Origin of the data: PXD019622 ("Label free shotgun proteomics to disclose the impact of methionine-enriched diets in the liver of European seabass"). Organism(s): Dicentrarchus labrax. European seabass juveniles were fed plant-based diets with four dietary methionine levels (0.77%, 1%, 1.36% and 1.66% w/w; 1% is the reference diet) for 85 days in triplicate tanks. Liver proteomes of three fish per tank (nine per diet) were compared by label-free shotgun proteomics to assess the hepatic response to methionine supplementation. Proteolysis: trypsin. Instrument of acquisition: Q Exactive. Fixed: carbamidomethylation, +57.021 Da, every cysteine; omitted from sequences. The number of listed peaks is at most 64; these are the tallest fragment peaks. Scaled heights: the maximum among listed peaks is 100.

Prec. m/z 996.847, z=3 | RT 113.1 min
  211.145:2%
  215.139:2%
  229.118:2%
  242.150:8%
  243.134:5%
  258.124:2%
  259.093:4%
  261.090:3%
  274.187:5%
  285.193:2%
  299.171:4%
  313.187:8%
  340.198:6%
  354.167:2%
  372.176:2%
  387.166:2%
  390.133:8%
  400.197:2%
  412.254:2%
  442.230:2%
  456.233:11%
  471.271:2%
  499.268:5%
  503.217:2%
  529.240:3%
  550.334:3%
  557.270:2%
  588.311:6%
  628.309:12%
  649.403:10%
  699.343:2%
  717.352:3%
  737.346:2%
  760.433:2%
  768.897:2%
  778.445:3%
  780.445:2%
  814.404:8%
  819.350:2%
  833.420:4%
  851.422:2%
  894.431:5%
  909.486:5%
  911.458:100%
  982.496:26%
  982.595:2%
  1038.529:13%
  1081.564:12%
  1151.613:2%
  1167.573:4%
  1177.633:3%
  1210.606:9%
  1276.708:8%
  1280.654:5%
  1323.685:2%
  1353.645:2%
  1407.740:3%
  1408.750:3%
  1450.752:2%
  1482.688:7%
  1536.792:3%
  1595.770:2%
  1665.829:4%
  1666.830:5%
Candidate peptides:
* AAVAWEPNKPLVMEEIEVAPPEANEVR (99%)
Calculated monoisotopic mass: 2987.5063 Da
Intensity explained: 81%
Cleavages seen: 17 of 26
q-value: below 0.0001
Protein: Enoyl reductase (ER) domain-containing protein (LOC127357745, A0A8P4GNS5)
Observed mass: 2987.519 Da
Order taken from the database: A1-V3, P7-L11, A23-E25, V26-R27
Annotation:
274.19 → y2
588.31 → y5
717.35 → y6
814.40 → y7
911.46 → y8
456.23 → y8++
982.50 → y9
1081.56 → y10
1210.61 → y11
1323.69 → y12
242.15 → b3
313.19 → b4
499.27 → b5
628.31 → b6
1177.63 → b11
1276.71 → b12
1407.74 → b13
1536.79 → b14
768.90 → b14++
1665.83 → b15
833.42 → b15++
699.34 → y6-H2O
894.43 → y8-NH3
285.19 → a4
471.27 → a5
211.15 → internal PL
215.14 → internal EI-CO
229.12 → internal EV
243.13 → internal EI
258.12 → internal AW
259.09 → internal EE
261.09 → internal ME
340.20 → internal PNK
354.17 → internal EEI-H2O
372.18 → internal EEI
387.17 → internal AWE
390.13 → internal MEE
503.22 → internal MEEI
550.33 → internal PNKPL
649.40 → internal PNKPLV
1408.75 → b13 iso1
1666.83 → b15 iso1